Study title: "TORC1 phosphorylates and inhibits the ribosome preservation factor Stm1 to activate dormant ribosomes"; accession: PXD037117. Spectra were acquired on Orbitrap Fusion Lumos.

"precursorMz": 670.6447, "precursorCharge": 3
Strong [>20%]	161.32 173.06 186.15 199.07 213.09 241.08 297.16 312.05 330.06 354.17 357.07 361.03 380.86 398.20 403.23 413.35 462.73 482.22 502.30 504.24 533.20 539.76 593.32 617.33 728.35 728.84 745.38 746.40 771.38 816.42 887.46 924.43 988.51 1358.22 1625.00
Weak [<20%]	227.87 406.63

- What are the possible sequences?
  {"(ac)-S(ph)EIQNKAETAAQDVQQK": "99%"}

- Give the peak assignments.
  241.08 -> b2-H3PO4+; 354.17 -> b3-H3PO4+; 398.20 -> b7-H3PO4++; 403.23 -> y3+; 462.73 -> b8-H3PO4++; 482.22 -> b4-H3PO4+; 502.30 -> y4+; 617.33 -> y5+; 728.35 -> y6-NH3+; 745.38 -> y6+; 746.40 -> y6+ isotope; 771.38 -> y14-NH3++; 816.42 -> y7+; 887.46 -> y8+; 988.51 -> y9+

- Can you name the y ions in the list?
  y3, y4, y5, y6, y7, y8 and y9.